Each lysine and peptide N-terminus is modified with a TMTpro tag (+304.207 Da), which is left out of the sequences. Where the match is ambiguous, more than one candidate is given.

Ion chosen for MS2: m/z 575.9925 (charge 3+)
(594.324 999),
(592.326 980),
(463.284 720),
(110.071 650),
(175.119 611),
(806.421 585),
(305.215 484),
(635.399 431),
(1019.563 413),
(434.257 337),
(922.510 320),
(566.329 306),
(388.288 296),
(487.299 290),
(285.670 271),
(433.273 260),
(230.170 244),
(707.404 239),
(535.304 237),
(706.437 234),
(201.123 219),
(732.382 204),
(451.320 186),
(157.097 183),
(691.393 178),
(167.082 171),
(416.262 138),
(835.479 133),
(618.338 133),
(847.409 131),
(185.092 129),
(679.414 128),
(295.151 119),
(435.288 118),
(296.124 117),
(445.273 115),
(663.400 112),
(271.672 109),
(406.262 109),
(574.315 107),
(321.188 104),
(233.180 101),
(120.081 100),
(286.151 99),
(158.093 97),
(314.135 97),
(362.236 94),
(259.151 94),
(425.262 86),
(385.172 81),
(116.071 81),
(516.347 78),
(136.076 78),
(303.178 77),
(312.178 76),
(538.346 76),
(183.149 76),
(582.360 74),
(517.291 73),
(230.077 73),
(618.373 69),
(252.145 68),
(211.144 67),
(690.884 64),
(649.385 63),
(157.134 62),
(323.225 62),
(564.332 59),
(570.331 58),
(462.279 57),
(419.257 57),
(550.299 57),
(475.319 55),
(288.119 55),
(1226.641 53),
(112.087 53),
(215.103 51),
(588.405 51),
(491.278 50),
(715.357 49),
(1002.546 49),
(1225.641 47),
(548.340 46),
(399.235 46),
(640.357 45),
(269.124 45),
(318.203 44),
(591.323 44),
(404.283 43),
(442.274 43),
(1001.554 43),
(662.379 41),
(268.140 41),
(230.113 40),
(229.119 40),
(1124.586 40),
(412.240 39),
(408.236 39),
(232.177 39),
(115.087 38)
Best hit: GTMIPSEAPLLHR
Estimated confidence: confident
Mods: only the fixed ones
Bonds covered: 12 of 12
Protein: Large ribosomal subunit protein uL24m (MRPL24, Q96A35)
Protein's organism: Homo sapiens
Neutral mass: 1724.956 Da
Order not shown by the fragments: none
Fragment assignments:
mz,ion
110.07,immonium H
112.09,immonium R-NH3
158.09,y1-NH3
175.12,y1
288.12,internal SEA
295.15,y2-NH3
296.12,internal PSE-H2O
305.22,whole tag
312.18,y2
314.14,internal PSE
318.20,y5^2+
362.24,b1
385.17,internal PSEA
408.24,y3-NH3
425.26,y3
435.29,a2
445.27,b2-H2O
463.28,b2
538.35,y4
566.33,a3
594.32,b3
618.37,y5-NH3
635.40,y5
679.41,a4
706.44,y6
707.40,b4
835.48,y7
922.51,y8
1001.55,y9-H2O
1002.55,y9-NH3
1019.56,y9

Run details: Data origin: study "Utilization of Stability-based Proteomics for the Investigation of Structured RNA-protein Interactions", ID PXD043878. Sample species: Homo sapiens. The sample: strain: LNCaP; material: nuclear lysate. The protein sample was treated with trypsin for digestion. Fragmentation was carried out by HCD, with Orbitrap Exploris 480 as the instrument.